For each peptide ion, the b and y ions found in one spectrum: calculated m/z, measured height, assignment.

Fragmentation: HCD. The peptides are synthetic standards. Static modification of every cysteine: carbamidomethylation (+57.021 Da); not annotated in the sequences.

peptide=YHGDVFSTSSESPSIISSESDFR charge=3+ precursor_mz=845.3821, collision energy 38
175.119	42 = y1+
301.130	27 = b2+
322.187	100 = y2+
358.151	6 = b3+
360.161	8 = b6++
473.178	13 = b4+
524.246	12 = y4+
572.246	26 = b5+
653.289	9 = y5+
719.315	22 = b6+
740.321	21 = y6+
741.313	8 = b14++
806.347	11 = b7+
827.353	63 = y7+
907.394	5 = b8+
908.416	23 = y17++
940.437	45 = y8+
941.429	20 = b18++
1053.521	12 = y9+
1140.553	15 = y10+
1237.606	29 = y11+

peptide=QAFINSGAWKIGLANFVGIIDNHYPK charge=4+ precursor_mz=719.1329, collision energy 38
147.113	23 = y1+
200.103	43 = b2+
244.166	65 = y2+
329.669	4 = y5++
347.171	49 = b3+
387.182	6 = y6++
407.229	31 = y3+
443.725	14 = y7++
460.255	8 = b4+
500.267	12 = y8++
528.777	19 = y9++
544.288	16 = y4+
574.298	8 = b5+
578.311	9 = y10++
637.338	5 = b12++
651.846	6 = y11++
658.331	29 = y5+
708.867	4 = y12++
718.352	9 = b7+
729.399	8 = b14++
773.358	46 = y6+
789.389	5 = b8+
829.438	10 = y15++
877.455	8 = b24+++
886.442	56 = y7+
999.526	24 = y8+
1056.547	100 = y9+
1155.616	27 = y10+
1302.684	8 = y11+
1416.727	6 = y12+
1487.764	4 = y13+

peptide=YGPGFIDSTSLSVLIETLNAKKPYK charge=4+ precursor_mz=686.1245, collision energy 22
147.113	1 = y1+
221.092	6 = b2+
375.166	2 = b4+
407.229	1 = y3+
424.753	2 = y7++
435.591	2 = y11+++
473.285	13 = y12+++
481.295	2 = y8++
506.308	6 = y13+++
522.235	19 = b5+
531.819	7 = y9++
535.319	11 = y14+++
535.324	11 = y4+
573.013	9 = y15+++
596.340	31 = y10++
602.024	5 = y16+++
635.319	11 = b6+
635.707	4 = y17+++
652.882	85 = y11++
664.717	3 = y18+++
703.060	3 = y19+++
709.424	100 = y12++
740.754	4 = y20+++
750.346	6 = b7+
758.958	28 = y13++
789.777	1 = y21+++
802.475	72 = y14++
837.378	2 = b8+
841.135	7 = y23+++
859.017	16 = y15++
902.533	18 = y16++
938.425	3 = b9+
953.056	4 = y17++
996.572	3 = y18++
1025.457	9 = b10+
1054.086	4 = y19++
1138.542	3 = b11+
1225.573	4 = b12+
1324.642	4 = b13+

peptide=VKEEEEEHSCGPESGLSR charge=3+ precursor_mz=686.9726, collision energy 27
175.119	1 = y1+
228.171	13 = b2+
262.151	1 = y2+
357.213	5 = b3+
373.196	2 = y7++
375.235	1 = y3+
401.706	1 = y8++
432.257	2 = y4+
481.722	1 = y9++
486.256	1 = b4+
505.725	6 = b8++
519.289	4 = y5+
525.238	3 = y10++
549.241	6 = b9++
593.767	6 = y11++
615.298	1 = b5+
629.256	5 = b10++
648.331	1 = y6+
657.767	4 = b11++
658.288	8 = y12++
706.293	1 = b12++
722.810	6 = y13++
744.341	3 = b6+
745.384	5 = y7+
770.815	2 = b13++
787.331	8 = y14++
802.405	11 = y8+
814.331	1 = b14++
842.841	5 = b15++
851.852	21 = y15++
873.384	1 = b7+
899.383	1 = b16++
916.374	100 = y16++
942.899	1 = b17++
962.436	7 = y9+
980.421	4 = y17++
1010.443	3 = b8+
1049.468	9 = y10+
1097.475	1 = b9+
1186.527	2 = y11+
1257.505	1 = b10+
1314.527	1 = b11+
1315.570	1 = y12+

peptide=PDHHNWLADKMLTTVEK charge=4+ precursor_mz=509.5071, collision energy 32
147.113	58 = y1+
201.087	7 = b5+++
213.087	29 = b2+
244.106	5 = b4++
276.155	35 = y2+
301.128	36 = b5++
350.146	21 = b3+
375.224	18 = y3+
394.167	60 = b6++
449.208	9 = b11+++
450.709	19 = b7++
475.273	20 = y8++
476.271	49 = y4+
486.228	18 = b8++
486.903	7 = b12+++
487.205	15 = b4+
532.786	8 = y9++
543.741	16 = b9++
562.628	7 = y14+++
568.305	64 = y10++
577.319	100 = y5+
601.248	23 = b5+
607.789	13 = b10++
608.314	32 = y15+++
624.847	37 = y11++
646.656	14 = y16+++
673.309	11 = b11++
690.403	49 = y6+
717.887	9 = y12++
787.327	14 = b6+
821.444	32 = y7+
900.411	9 = b7+
971.448	8 = b8+

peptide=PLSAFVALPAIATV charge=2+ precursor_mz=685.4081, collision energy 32
118.086	22 = y1+
211.144	56 = b2+
219.134	100 = y2+
290.171	9 = y3+
298.176	25 = b3+
369.213	30 = b4+
474.292	5 = y5+
516.282	36 = b5+
571.345	45 = y6+
615.350	40 = b6+
686.387	92 = b7+
799.471	94 = b8+
896.524	6 = b9+
967.561	73 = b10+

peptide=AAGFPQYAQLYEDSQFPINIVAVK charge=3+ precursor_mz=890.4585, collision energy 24
143.081	2 = b2+
147.113	11 = y1+
200.103	6 = b3+
246.181	3 = y2+
317.218	11 = y3+
347.171	16 = b4+
416.287	4 = y4+
427.279	22 = y8++
444.224	2 = b5+
500.813	18 = y9++
564.842	2 = y10++
572.283	10 = b6+
643.414	5 = y6+
735.346	8 = b7+
756.498	3 = y7+
806.383	10 = b8+
811.925	3 = y14++
853.551	100 = y8+
868.467	3 = y15++
934.442	11 = b9+
1000.619	41 = y9+
1047.526	25 = b10+
1128.678	6 = y10+
1162.102	15 = y20++
1210.589	12 = b11+
1215.710	6 = y11+
1330.737	4 = y12+
1339.632	4 = b12+
1454.659	6 = b13+
1459.779	5 = y13+
1541.691	3 = b14+
1669.749	5 = b15+
1816.818	3 = b16+

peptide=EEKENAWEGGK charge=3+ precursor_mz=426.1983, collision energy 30
147.113	24 = y1+
204.134	24 = y2+
261.156	100 = y3+
288.642	5 = y5++
351.159	2 = b6++
381.182	2 = y7++
390.198	99 = y4+
509.751	9 = y9++
516.230	1 = b4+
537.230	5 = b9++
576.278	58 = y5+
630.273	5 = b5+
647.315	10 = y6+
701.310	4 = b6+
761.358	2 = y7+
890.400	5 = y8+

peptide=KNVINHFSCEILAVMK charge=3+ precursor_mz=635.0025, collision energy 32
147.113	100 = y1+
278.153	47 = y2+
377.222	29 = y3+
615.290	78 = b10++
671.832	51 = b11++
706.399	66 = b6+
728.374	41 = b12++
763.893	40 = b13++
887.953	84 = y15++
963.500	52 = y8+
1050.532	43 = y9+
1197.601	26 = y10+

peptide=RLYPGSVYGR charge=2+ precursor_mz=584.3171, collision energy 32
175.119	50 = y1+
232.140	9 = y2+
270.192	7 = b2+
368.193	16 = y7++
395.204	7 = y3+
433.256	26 = b3+
449.725	4 = y8++
581.304	4 = y5+
587.330	10 = b5+
638.326	9 = y6+
674.362	32 = b6+
735.378	100 = y7+
773.430	84 = b7+
898.442	68 = y8+
936.494	33 = b8+
993.515	44 = b9+
1011.526	99 = y9+